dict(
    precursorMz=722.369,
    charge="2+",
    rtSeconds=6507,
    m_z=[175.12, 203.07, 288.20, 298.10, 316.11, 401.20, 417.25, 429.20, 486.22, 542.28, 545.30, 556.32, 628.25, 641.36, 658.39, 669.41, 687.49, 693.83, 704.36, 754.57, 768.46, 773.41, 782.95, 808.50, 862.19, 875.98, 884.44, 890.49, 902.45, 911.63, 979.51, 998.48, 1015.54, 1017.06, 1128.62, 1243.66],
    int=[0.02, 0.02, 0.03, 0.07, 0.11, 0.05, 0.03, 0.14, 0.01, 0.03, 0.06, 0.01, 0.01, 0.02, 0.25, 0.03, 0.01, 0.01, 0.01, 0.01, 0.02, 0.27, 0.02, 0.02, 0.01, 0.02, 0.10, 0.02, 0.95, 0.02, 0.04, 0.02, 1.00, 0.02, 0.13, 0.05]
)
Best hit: [Acetyl]-ASDLLEDLQELR
P(correct): 99%
Intensity explained: 91%; Cleavages seen: 10 of 11; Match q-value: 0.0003; Protein match: Calcyclin-binding protein (LOC112281930, A0A7I4DH69); Protein positions: 29-40; Species: Physcomitrium patens; Precursor neutral mass: 1442.723 Da
Ions assigned: y(1)+ = 175.12 | y(2)+ = 288.20 | y(3)+ = 417.25 | y(4)+ = 545.30 | y(5)+ = 658.39 | y(6)+ = 773.41 | y(7)+ = 902.45 | y(8)+ = 1015.54 | y(9)+ = 1128.62 | y(10)+ = 1243.66 | b(3)+ = 316.11 | b(4)+ = 429.20 | b(5)+ = 542.28 | y(5)-NH3+ = 641.36 | y(7)-H2O+ = 884.44 | b(3)-H2O+ = 298.10 | a(4)+ = 401.20 | internal SD = 203.07

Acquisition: In terms of species, the sample is from Physcomitrium patens. Proteins were digested with trypsin. The peptides were measured on LTQ Orbitrap Velos.